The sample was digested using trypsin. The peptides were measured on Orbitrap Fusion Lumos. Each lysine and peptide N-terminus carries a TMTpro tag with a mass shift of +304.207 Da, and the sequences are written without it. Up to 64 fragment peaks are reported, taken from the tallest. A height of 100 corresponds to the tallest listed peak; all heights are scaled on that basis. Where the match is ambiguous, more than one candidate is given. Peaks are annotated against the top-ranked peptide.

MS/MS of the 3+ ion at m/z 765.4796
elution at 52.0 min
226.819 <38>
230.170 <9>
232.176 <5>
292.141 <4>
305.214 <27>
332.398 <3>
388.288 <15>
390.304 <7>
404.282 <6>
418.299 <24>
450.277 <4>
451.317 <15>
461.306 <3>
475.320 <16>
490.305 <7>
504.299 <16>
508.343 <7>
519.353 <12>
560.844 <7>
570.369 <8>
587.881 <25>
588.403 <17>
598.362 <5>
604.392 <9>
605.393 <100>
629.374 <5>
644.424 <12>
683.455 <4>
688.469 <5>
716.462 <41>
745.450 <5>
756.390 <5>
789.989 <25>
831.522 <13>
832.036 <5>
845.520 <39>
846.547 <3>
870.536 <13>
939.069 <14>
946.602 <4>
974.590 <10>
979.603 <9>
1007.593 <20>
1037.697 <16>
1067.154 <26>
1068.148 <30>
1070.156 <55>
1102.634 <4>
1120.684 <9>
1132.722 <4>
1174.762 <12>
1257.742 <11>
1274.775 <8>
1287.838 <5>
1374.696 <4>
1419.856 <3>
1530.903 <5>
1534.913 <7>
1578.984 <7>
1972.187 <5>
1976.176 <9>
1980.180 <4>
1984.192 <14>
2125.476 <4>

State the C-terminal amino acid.
Lysine, K.

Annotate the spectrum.
- y(1) +K, 451.317
- y(2) +G, 508.343
- y(3) +P, 605.393
- y(4) +K, 1037.697
- y(4)^2, 519.353
- y(5) +H, 1174.762
- y(5)^2, 587.881
- y(6) +I, 1287.838
- y(6)^2, 644.424
- y(9) +PGH, 1578.984
- y(9)^2, 789.989
- y(12)^2 +GIQ, 939.069
- b(1) +I, 418.299
- b(2) +G, 475.320
- b(3) +I, 588.403
- b(4) +Q, 716.462
- b(6) +PG, 870.536
- b(7) +H, 1007.593
- b(7)^2, 504.299
- b(8) +I, 1120.684
- b(8)^2, 560.844
- b(9) +H, 1257.742
- b(9)^2, 629.374
- b(10)^2 +K, 845.520
- a(1), 390.304
- a(4), 688.469
- a(7), 979.603
- internal PGH, 292.141
- internal HK, 570.369
- internal IHK, 683.455
- internal PGHIHK, 974.590
- tag ion, 305.214

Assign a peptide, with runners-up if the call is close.
1. IGIQPGHIHKPGK 99%

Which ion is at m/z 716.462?
m/z 716.462, ion b(4), the first 4 residues (IGIQ), charge 1+.